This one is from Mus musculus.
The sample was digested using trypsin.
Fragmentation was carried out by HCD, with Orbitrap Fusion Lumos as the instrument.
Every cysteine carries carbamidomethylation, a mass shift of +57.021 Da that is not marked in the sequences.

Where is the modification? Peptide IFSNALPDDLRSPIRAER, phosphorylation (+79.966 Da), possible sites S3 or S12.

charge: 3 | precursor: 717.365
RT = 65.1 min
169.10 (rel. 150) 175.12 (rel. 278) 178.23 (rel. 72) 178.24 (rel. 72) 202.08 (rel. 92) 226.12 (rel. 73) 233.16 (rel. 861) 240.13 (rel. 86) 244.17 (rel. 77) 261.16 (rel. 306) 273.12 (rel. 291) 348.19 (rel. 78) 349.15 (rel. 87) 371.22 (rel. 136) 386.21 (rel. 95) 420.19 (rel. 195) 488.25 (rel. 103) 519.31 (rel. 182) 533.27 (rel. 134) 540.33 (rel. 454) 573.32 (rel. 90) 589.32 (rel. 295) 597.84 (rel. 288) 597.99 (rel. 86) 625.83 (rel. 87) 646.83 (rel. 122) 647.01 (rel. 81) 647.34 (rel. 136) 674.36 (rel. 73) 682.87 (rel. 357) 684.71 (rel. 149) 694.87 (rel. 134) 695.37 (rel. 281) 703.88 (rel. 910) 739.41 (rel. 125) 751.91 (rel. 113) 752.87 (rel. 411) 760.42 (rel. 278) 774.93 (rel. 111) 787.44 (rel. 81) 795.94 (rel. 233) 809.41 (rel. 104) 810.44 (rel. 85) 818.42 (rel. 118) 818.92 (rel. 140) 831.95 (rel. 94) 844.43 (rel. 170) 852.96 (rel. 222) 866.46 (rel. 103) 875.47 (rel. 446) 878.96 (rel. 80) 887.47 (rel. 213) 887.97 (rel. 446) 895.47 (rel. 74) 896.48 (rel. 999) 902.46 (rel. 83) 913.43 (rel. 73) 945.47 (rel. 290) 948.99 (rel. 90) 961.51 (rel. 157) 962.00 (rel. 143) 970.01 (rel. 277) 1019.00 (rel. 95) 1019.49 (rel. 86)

The site of modification is S12; the peptide is IFSNALPDDLRS(ph)PIRAER. The ion evidence from b5 at 533.27, y9 2+ at 589.32 and y12 2+ at 752.87 matches a modified S12 and not a modification on S3.

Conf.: 99%
Peak labels: 175.12 = y1; 202.08 = int SN; 233.16 = a2; 261.16 = b2; 273.12 = int SNA; 348.19 = b3; 371.22 = y6 2+; 386.21 = int SNAL; 420.19 = int FSNA; 533.27 = b5; 540.33 = y9-H3PO4 2+; 589.32 = y9 2+; 597.84 = y10-H3PO4 2+; 646.83 = y10 2+; 684.71 = precursor-H3PO4 3+; 703.88 = y12-H3PO4 2+; 752.87 = y12 2+; 760.42 = y13-H3PO4 2+; 795.94 = y14-H3PO4 2+; 809.41 = y13 2+; 852.96 = y15-H3PO4 2+; 896.48 = y16-H3PO4 2+; 945.47 = y16 2+; 970.01 = y17-H3PO4 2+; 1019.00 = y17 2+